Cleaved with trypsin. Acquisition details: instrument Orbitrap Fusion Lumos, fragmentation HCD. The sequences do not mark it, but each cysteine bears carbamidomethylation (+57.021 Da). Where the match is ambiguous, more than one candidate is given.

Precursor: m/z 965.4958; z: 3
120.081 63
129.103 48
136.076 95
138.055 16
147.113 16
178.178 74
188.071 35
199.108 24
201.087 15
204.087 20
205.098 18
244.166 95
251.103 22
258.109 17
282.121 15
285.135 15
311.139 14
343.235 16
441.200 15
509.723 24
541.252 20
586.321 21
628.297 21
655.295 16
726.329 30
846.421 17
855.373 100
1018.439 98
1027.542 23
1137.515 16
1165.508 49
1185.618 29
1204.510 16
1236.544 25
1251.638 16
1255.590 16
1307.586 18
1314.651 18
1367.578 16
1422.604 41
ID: TPFNQLASTKYPEVDLPTVGSMLSIW 60%
Fragment assignments:
120.081: Imm-F
136.076: Imm-Y
199.108: b2
205.098: y1
441.200: int. PEVD
846.421: b15^2+
1185.618: y11-H2O
1251.638: b11